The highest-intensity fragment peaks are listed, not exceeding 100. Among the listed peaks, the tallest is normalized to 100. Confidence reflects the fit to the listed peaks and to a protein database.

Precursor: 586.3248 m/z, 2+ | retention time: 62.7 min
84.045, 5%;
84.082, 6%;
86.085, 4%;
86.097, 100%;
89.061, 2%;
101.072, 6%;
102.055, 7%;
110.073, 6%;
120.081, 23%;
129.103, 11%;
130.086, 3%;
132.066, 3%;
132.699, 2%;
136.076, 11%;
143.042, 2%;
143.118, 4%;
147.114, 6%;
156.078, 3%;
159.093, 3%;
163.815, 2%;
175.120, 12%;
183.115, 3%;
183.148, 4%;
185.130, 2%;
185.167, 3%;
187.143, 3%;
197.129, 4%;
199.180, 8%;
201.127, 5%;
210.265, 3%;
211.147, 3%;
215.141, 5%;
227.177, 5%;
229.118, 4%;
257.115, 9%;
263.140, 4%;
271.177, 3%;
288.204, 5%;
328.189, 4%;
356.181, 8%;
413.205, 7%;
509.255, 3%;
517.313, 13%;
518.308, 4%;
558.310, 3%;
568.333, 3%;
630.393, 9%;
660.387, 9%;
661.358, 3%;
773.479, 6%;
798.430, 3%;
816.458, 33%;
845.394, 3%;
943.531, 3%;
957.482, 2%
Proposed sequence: (fo)-DLVGELGTALR
Confidence: 0.85
PTMs: formylation on the N-terminus
Calculated monoisotopic mass: 1170.6245 Da
Mass error: +9.0 ppm
Explained intensity: 54%
Bond coverage: 7 of 10
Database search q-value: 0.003
Organism: Homo sapiens
Measured neutral mass: 1170.635 Da
Assignments:
ion	m/z
E-H2O immonium	84.045
L/I immonium	86.097
E immonium	102.055
y1	175.120
AL internal	185.130
a2	229.118
b2	257.115
y2-NH3	271.177
y2	288.204
a3	328.189
b3	356.181
b4	413.205
y5	517.313
y6	630.393
y8	816.458

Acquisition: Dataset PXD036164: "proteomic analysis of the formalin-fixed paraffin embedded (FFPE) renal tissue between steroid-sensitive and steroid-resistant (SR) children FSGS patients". Organism of origin: Homo sapiens. The sample: material: kidney biopsy, formalin-fixed paraffin-embedded; clinical group: focal segmental glomerulosclerosis (children). Digestion enzyme: trypsin. For these measurements the instrument was Q Exactive HF and fragmentation was done by HCD.